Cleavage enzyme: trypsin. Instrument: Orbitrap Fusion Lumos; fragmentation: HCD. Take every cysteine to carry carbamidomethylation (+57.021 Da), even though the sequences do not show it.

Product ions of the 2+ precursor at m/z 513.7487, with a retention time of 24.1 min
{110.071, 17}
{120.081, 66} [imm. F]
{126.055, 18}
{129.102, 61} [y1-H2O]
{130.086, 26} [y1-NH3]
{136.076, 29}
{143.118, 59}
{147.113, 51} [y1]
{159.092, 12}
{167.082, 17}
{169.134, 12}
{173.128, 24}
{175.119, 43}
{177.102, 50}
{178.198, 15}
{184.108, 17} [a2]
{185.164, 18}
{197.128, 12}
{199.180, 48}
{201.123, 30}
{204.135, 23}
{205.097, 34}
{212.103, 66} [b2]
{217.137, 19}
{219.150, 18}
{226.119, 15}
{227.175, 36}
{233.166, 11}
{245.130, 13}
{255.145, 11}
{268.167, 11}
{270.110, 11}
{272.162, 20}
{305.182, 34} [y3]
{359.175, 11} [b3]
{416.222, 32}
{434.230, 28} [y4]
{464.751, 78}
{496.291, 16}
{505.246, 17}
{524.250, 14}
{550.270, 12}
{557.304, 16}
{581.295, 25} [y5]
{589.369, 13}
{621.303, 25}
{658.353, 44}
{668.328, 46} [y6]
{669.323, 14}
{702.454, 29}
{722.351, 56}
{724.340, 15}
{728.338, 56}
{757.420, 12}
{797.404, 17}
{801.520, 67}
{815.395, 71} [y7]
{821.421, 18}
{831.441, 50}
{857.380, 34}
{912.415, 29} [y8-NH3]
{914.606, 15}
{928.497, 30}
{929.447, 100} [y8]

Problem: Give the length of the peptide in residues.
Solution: A total of 9 residues.

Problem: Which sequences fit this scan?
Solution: PNFSFEGTK (prob. 99%)

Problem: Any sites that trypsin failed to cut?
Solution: Missed sites: 0.

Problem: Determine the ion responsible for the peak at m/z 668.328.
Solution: The ion y6 gives the peak at m/z 668.328; it corresponds to the last 6 residues (SFEGTK), charge 1+.